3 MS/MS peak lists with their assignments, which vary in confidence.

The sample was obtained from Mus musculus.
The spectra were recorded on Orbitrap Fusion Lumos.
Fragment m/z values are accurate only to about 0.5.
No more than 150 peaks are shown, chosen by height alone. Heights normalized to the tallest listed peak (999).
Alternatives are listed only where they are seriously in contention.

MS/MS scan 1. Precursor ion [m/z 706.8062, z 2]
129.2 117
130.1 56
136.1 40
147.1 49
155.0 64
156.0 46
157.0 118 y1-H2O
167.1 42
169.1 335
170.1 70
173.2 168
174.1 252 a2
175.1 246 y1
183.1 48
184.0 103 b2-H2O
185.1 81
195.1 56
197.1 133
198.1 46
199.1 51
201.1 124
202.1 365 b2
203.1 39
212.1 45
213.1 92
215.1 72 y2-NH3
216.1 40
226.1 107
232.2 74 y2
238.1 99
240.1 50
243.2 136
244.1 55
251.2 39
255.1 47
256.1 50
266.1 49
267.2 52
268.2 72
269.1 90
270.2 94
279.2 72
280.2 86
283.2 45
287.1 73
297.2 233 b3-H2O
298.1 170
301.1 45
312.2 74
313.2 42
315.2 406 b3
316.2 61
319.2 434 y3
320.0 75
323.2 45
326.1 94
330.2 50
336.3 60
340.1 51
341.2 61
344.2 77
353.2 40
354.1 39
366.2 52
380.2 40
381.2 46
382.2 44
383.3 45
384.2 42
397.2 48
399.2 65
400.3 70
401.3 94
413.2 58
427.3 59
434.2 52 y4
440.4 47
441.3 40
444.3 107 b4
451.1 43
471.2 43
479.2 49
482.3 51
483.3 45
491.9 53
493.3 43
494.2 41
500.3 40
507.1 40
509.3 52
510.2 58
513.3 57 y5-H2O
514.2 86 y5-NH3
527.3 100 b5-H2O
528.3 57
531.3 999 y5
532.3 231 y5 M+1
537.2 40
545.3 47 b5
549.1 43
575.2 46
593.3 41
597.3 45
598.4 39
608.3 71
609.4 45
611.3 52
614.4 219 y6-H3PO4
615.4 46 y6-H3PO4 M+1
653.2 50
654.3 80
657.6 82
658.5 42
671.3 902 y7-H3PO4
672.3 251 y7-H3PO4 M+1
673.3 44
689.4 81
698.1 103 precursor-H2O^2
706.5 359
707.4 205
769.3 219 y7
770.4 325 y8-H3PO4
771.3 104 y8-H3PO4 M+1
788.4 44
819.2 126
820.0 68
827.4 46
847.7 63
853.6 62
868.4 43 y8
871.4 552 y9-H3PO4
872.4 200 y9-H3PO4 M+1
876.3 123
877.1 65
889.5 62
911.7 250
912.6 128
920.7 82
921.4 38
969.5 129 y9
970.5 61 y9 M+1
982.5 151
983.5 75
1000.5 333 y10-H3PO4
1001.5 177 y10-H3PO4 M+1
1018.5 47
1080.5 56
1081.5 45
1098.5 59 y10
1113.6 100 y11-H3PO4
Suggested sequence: NSLETVGT[+79.9663]PDSGR [99%]
Chemical formula: C53H90N17O26P | Precursor error: -0.1 ppm | Neutral mass: 1411.598 Da

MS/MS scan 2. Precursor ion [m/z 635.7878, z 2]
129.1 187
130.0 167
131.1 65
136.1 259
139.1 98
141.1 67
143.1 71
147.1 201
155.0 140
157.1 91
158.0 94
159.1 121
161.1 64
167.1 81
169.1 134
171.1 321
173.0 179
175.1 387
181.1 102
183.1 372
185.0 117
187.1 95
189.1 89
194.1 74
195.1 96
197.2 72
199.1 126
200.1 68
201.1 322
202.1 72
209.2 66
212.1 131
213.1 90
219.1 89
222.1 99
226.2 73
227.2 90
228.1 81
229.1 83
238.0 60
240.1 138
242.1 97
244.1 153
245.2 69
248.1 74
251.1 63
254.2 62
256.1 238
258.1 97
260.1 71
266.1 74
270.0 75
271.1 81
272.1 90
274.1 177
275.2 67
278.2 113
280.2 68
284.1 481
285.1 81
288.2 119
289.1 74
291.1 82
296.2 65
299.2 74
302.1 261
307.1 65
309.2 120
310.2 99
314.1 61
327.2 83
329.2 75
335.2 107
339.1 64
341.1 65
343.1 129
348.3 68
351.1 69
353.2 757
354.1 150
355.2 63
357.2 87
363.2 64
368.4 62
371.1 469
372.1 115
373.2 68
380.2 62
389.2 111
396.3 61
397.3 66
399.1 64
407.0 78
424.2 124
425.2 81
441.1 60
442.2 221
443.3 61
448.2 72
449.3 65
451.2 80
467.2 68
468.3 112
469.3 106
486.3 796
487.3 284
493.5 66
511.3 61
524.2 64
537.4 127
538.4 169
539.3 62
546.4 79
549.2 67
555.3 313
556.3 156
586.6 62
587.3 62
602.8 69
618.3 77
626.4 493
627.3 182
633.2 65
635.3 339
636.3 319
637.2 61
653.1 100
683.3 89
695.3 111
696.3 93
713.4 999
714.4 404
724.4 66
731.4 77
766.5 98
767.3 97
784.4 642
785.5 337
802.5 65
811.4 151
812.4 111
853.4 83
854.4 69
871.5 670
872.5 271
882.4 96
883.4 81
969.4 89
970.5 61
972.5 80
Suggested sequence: no reliable match
Neutral mass: 1269.561 Da

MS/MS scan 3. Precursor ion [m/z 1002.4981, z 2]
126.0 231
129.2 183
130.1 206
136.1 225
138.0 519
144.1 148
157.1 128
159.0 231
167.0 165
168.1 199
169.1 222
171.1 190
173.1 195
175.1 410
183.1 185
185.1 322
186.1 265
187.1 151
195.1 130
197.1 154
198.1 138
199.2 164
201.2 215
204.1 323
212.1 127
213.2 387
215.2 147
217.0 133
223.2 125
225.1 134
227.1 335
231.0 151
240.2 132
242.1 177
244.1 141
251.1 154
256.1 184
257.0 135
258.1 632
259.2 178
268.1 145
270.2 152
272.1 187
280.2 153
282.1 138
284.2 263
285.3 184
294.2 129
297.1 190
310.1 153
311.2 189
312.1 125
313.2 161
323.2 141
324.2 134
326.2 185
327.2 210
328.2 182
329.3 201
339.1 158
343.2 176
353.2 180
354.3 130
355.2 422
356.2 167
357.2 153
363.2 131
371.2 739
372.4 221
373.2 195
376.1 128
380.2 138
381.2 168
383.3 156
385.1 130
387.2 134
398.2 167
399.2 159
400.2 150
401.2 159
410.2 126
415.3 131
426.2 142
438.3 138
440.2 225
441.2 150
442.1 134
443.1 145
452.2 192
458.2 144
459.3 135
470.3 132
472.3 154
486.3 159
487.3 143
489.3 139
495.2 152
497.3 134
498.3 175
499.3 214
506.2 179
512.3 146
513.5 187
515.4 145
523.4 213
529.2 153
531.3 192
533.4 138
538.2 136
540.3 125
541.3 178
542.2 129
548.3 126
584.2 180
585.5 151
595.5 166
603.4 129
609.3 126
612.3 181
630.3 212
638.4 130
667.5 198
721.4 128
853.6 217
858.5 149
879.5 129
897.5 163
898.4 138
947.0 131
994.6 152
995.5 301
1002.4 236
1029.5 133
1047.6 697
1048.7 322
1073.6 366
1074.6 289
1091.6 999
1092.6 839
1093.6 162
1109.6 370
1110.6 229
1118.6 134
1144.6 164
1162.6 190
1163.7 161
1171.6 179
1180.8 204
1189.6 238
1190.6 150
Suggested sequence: unknown
Neutral mass: 2002.982 Da